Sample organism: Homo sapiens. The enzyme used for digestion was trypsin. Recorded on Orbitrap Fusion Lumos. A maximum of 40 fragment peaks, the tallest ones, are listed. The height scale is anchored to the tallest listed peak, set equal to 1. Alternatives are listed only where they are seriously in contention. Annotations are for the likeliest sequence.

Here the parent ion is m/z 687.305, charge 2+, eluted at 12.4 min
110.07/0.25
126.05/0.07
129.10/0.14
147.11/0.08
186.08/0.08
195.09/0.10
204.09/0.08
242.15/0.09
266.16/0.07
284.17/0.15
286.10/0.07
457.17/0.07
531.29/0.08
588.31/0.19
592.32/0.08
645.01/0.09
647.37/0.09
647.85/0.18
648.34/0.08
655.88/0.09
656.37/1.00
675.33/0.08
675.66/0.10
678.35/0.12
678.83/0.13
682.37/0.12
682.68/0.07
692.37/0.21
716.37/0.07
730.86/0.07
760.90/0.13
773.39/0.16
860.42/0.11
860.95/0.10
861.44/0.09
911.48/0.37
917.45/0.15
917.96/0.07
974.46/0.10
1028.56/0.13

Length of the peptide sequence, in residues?
Number of residues: 17.

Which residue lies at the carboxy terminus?
The residue is arginine (R).

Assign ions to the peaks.
531.29 is y5; 588.31 is y6; 716.37 is y8; 773.39 is y9; 860.42 is y10; 917.45 is y11; 974.46 is y12; 286.10 is b3; 457.17 is b6

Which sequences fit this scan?
(+42.01)-ADGGGGGSGGAGPASTR (99%)

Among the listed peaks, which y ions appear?
y5, y6, y8, y9, y10, y11 and y12.

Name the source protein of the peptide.
Biorientation of chromosomes in cell division protein 1-like 2 (BOD1L2, Q8IYS8), residues 2 to 18.

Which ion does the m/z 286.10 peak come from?
m/z 286.10 is b3: the first 3 residues (ADG), charge 1+.

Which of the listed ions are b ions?
b3 and b6.